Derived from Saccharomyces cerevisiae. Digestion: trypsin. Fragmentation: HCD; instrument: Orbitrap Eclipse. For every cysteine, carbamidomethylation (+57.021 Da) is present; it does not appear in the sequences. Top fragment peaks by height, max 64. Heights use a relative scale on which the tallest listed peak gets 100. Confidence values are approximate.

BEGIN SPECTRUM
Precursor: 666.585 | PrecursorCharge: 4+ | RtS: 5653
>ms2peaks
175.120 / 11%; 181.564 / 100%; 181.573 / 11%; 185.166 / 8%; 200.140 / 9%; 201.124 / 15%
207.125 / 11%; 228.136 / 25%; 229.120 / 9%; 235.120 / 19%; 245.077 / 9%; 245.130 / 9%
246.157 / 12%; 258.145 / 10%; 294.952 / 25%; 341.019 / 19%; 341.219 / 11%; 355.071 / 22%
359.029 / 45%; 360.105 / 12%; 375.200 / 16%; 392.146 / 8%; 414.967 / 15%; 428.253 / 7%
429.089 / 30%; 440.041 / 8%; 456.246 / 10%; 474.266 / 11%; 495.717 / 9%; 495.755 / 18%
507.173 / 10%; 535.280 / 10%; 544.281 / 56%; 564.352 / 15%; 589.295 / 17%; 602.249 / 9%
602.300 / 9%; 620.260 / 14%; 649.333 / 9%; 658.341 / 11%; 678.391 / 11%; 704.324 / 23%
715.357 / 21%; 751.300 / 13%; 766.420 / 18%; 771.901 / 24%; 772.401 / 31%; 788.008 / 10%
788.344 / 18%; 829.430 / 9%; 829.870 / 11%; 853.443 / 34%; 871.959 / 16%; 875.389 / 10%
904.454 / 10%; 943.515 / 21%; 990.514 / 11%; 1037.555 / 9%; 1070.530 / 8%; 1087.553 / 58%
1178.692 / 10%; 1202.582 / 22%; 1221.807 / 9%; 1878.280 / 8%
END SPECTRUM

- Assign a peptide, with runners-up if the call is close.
  LDDEFMK(ac)SLLNIDPHSSDYLIR (99%)

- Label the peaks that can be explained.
  y1+ 175.120, a2+ 201.124, b2+ 229.120, internal-LLN 341.219, internal-DDE 360.105, y6-NH3++ 375.200, internal-DEF 392.146, internal-SLLN 428.253, internal-LNID 456.246, b8-H2O++ 495.717, y8++ 495.755, internal-DDEF 507.173, y9-H2O++ 535.280, y9++ 544.281, y4+ 564.352, b5-H2O+ 602.249, b5+ 620.260, y11-H2O++ 649.333, y11++ 658.341, y12++ 715.357, b6+ 751.300, y13++ 771.901, y13++ iso1 772.401, y7+ 853.443, y15++ 871.959, y9-NH3+ 1070.530, y9+ 1087.553, y10+ 1202.582